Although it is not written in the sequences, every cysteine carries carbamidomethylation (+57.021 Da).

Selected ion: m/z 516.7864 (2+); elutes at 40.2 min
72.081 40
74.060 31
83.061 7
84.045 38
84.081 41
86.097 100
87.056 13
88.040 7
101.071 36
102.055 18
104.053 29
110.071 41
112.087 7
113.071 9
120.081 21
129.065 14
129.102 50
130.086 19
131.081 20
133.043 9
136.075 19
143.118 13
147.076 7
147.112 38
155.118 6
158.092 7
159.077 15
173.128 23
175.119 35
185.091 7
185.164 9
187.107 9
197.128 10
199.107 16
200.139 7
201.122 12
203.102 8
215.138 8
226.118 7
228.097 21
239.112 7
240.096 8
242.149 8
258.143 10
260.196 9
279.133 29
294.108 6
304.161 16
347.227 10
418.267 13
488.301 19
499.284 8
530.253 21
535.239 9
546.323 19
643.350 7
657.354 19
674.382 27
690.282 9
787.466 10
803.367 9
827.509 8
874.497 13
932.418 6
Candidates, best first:
#1 ASSLQQASLK: 0.99
Mods: none
Elemental formula: C43H77N13O16
Share of listed intensity explained: 44%
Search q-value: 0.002
Species: Mus musculus
Neutral mass: 1031.558 Da
Stretches of unproven order: A1-S2
Annotated peaks:
72.081 40 ?
74.060 31 ?
83.061 7 ?
84.045 38 Q-NH3 immonium
84.081 41 K-NH3 immonium
86.097 100 L/I immonium
87.056 13 ?
88.040 7 ?
101.071 36 Q immonium
102.055 18 ?
104.053 29 ?
110.071 41 ?
112.087 7 ?
113.071 9 ?
120.081 21 ?
129.065 14 ?
129.102 50 y1-H2O
130.086 19 y1-NH3
131.081 20 a2
133.043 9 ?
136.075 19 ?
143.118 13 ?
147.076 7 ?
147.112 38 y1
155.118 6 ?
158.092 7 ?
159.077 15 b2
173.128 23 ?
175.119 35 ?
185.091 7 ?
185.164 9 ?
187.107 9 ?
197.128 10 ?
199.107 16 ?
200.139 7 ?
201.122 12 ?
203.102 8 ?
215.138 8 ?
226.118 7 ?
228.097 21 b3-H2O
239.112 7 ?
240.096 8 ?
242.149 8 ?
258.143 10 ?
260.196 9 y2
279.133 29 ?
294.108 6 ?
304.161 16 ?
347.227 10 y3
418.267 13 y4
488.301 19 ?
499.284 8 ?
530.253 21 ?
535.239 9 ?
546.323 19 y5
643.350 7 ?
657.354 19 y6-NH3
674.382 27 y6
690.282 9 ?
787.466 10 y7
803.367 9 ?
827.509 8 ?
874.497 13 y8
932.418 6 ?

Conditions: Taxonomy: Mus musculus. Conditions of this sample: genotype: wild type. The protease used was trypsin. MS instrument: Q Exactive Plus | fragmentation: HCD.